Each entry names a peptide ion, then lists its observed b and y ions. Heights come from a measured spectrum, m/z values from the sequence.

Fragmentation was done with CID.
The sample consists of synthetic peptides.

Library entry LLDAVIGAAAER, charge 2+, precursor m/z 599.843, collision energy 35
-----
(175.119,30) <y1>
(304.162,200) <y2>
(342.202,10) <b3>
(375.199,510) <y3>
(429.246,30) <y9(2+)>
(446.236,1000) <y4>
(486.759,20) <y10(2+)>
(512.308,30) <b5>
(517.273,770) <y5>
(574.294,20) <y6>
(682.413,570) <b7>
(753.451,780) <b8>
(824.488,440) <b9>
(895.525,250) <b10>
(1024.567,90) <b11>
-----

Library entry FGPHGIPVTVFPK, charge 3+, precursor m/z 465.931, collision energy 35
-----
(244.166,40) <y2>
(245.655,20) <y4(2+)>
(296.179,120) <y5(2+)>
(305.161,170) <b6(2+)>
(353.687,440) <b7(2+)>
(391.234,160) <y3>
(394.239,1000) <y7(2+)>
(403.221,450) <b8(2+)>
(439.209,50) <b4>
(453.745,240) <b9(2+)>
(490.302,190) <y4>
(503.279,30) <b10(2+)>
(576.814,10) <b11(2+)>
(591.350,860) <y5>
(596.348,30) <y11(2+)>
(609.314,540) <b6>
(624.859,20) <y12(2+)>
(690.419,90) <y6>
(787.471,120) <y7>
(805.436,110) <b8>
(906.483,10) <b9>
-----

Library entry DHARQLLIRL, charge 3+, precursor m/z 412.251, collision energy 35
-----
(240.619,30) <b4(2+)>
(253.093,290) <b2>
(257.689,20) <y4(2+)>
(288.203,30) <y2>
(304.649,100) <b5(2+)>
(324.130,30) <b3>
(361.191,180) <b6(2+)>
(401.287,260) <y3>
(417.733,30) <b7(2+)>
(456.311,150) <y7(2+)>
(474.275,20) <b8(2+)>
(480.231,20) <b4>
(491.830,1000) <y8(2+)>
(514.371,190) <y4>
(552.325,10) <b9(2+)>
(560.359,40) <y9(2+)>
(608.290,20) <b5>
(627.455,50) <y5>
(721.374,20) <b6>
(755.514,20) <y6>
-----

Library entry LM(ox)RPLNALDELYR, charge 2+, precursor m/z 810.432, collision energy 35
-----
(451.266,167) <y3>
(580.309,1000) <y4>
(1040.556,667) <b9>
(1203.637,500) <y10>
-----

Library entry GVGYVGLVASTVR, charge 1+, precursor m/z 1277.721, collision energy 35
-----
(375.235,85) <y3>
(377.182,70) <b4>
(462.267,380) <y4>
(476.250,225) <b5>
(533.304,591) <y5>
(632.373,465) <y6>
(646.356,591) <b7>
(745.457,859) <y7>
(802.478,662) <y8>
(816.461,859) <b9>
(901.547,423) <y9>
(903.493,253) <b10>
(1004.541,239) <b11>
(1064.610,465) <y10>
(1103.609,239) <b12>
(1121.631,1000) <y11>
(1220.700,296) <y12>
-----